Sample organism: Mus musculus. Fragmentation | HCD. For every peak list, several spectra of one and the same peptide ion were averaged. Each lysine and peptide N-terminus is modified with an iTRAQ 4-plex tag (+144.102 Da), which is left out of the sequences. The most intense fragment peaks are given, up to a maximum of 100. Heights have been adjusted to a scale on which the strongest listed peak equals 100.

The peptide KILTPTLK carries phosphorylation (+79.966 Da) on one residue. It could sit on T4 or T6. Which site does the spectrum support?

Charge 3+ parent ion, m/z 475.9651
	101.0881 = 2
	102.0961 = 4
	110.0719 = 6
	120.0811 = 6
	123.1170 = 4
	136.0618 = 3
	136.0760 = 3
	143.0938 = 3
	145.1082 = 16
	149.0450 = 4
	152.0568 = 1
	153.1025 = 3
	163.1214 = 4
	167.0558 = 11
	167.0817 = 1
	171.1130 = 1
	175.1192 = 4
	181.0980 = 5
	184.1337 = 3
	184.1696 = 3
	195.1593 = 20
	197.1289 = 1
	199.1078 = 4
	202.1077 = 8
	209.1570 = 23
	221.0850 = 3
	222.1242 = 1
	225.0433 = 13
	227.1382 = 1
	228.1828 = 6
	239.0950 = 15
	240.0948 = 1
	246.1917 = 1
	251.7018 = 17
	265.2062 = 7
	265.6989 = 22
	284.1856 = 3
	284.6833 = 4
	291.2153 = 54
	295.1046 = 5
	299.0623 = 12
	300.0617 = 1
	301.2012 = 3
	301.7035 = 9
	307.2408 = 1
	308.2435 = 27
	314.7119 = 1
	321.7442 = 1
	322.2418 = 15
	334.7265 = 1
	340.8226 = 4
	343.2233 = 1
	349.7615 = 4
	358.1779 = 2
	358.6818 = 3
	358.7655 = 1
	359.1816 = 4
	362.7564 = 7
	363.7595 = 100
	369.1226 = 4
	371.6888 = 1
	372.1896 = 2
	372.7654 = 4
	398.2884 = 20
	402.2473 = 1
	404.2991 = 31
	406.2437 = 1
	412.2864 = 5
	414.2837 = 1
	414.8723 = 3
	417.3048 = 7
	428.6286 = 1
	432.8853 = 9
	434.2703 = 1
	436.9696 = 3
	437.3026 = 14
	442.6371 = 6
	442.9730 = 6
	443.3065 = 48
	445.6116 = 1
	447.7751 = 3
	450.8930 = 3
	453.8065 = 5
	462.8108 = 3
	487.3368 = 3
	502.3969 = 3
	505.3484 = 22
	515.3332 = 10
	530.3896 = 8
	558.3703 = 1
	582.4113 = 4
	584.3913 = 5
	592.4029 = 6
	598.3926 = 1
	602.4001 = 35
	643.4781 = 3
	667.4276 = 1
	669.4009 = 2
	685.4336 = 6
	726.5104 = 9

The assignment to T4 agrees with y4++ at 301.7035, y3 at 505.3484 and y4 at 602.4001, while the assignment to T6 does not. KILT(+79.97)PTLK, modified at T4.

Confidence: 0.99
Fragment assignments: 145.11 [cleaved tag], 171.11 [PT-CO internal], 181.10 [PT-H2O internal], 199.11 [PT internal], 209.16 [b1++], 265.70 [b2++], 291.22 [y1], 295.10 [LT(+79.97) internal], 301.70 [y4++], 322.24 [b3++], 343.22 [y5-H3PO4++], 363.76 [b4-H3PO4++], 404.30 [y2], 412.29 [b5-H3PO4++], 417.30 [b1], 443.31 [p-H3PO4+++], 462.81 [b6-H3PO4++], 487.34 [y3-H2O], 502.40 [a2], 505.35 [y3], 530.39 [b2], 584.39 [y4-H2O], 602.40 [y4], 643.48 [b3], 685.43 [y5-H3PO4], 726.51 [b4-H3PO4]